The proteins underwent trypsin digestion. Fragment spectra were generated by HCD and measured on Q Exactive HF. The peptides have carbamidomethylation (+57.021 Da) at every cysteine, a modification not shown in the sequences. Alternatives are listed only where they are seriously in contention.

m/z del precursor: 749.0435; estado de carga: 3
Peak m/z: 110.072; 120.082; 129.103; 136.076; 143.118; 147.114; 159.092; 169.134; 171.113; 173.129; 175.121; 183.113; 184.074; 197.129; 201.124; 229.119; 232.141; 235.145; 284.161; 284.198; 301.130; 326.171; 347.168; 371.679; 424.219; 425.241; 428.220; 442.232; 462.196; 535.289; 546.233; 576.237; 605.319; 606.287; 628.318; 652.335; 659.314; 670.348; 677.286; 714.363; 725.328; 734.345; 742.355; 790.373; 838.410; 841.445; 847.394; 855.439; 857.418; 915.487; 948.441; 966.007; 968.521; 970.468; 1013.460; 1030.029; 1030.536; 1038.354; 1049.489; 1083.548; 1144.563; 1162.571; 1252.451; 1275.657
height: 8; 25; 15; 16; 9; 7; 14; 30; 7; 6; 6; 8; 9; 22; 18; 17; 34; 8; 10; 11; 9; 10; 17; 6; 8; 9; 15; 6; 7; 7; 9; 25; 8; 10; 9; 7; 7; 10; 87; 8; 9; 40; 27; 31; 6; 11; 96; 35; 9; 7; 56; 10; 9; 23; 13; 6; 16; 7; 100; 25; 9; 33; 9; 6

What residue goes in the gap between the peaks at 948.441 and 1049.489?
Peak-to-peak difference 101.048; matches threonine (T), residue mass 101.048.

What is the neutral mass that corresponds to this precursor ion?
2244.109 Da, obtained as 3 × (m/z − 1.00728).

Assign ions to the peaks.
175.121 = y1 +R, 232.141 = y2 +G, 347.168 = y3 +D, 462.196 = y4 +D, 576.237 = y5 +N, 677.286 = y6 +T, 790.373 = y7 +I, 847.394 = y8 +G, 948.441 = y9 +T, 1049.489 = y10 +T, 1162.571 = y11 +L, 1275.657 = y12 +I, 229.119 = b2 +LD, 326.171 = b3 +P, 425.241 = b4 +V, 670.348 = b7 +SSA, 970.468 = b9 +WN, 1083.548 = b10 +I, 1144.563 = y11-18, 652.335 = b7-18, 838.410 = b8-18, 201.124 = a2, 143.118 = GI-28 internal, 169.134 = PV-28 internal, 171.113 = GI internal, 197.129 = PV internal, 284.161 = PVS internal, 301.130 = WN internal, 442.232 = PVSSA internal, 159.092 = immonium W

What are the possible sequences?
LDPVSSAWNILTTGITNDDGR
How sure: 0.99

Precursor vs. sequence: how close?
The m/z calculates to 749.0414, so the error is +2.9 ppm.

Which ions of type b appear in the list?
b2, b3, b4, b7, b9 and b10.